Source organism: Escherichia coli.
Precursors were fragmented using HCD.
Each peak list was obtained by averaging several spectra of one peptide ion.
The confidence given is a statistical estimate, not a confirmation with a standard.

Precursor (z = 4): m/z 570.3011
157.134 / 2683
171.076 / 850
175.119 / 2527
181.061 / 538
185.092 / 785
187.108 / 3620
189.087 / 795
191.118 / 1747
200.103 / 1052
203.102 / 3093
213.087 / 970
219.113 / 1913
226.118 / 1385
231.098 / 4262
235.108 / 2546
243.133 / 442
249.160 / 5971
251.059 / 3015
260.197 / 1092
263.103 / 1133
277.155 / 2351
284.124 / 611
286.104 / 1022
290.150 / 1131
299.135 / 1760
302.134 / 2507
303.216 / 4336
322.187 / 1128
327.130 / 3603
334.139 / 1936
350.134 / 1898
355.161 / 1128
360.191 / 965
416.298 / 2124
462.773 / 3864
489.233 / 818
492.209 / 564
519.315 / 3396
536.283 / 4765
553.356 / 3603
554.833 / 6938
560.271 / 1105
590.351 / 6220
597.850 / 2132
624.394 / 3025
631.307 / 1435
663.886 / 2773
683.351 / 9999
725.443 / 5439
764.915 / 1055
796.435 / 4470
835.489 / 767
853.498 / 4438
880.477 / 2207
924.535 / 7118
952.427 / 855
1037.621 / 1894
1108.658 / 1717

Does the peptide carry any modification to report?
The answer is no.

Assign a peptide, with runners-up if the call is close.
1) LYTEAATSDFAALAQTAHRLK (prob. 0.99)

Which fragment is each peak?
171.08 -> int(TS-H2O) | 189.09 -> int(TS) | 191.12 -> int(FA-CO) | 200.10 -> int(AQ) | 203.10 -> int(TE-CO) | 213.09 -> int(TE-H2O) | 219.11 -> int(FA) | 231.10 -> int(TE) | 235.11 -> int(DF-CO) | 249.16 -> a2 | 260.20 -> y2 | 263.10 -> int(DF) | 277.16 -> b2 | 284.12 -> int(TEA-H2O) | 290.15 -> int(FAA) | 302.13 -> int(TEA) | 334.14 -> int(DFA) | 350.13 -> int(SDF) | 360.19 -> b3-H2O | 416.30 -> y3 | 462.77 -> y8^2 | 489.23 -> b4-H2O | 519.32 -> y9^2 | 553.36 -> y4 | 554.83 -> y10^2 | 560.27 -> b5-H2O | 590.35 -> y11^2 | 624.39 -> y5 | 631.31 -> b6-H2O | 663.89 -> y12^2 | 725.44 -> y6 | 764.92 -> y14^2 | 835.49 -> y7-H2O | 853.50 -> y7 | 924.54 -> y8 | 952.43 -> b9 | 1037.62 -> y9 | 1108.66 -> y10

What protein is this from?
Phosphotransferase RcsD (rcsD, P39838), residues 825 to 845.

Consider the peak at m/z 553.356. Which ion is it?
The annotation at m/z 553.356 is y4, which stands for the last 4 residues (HRLK), charge 1+.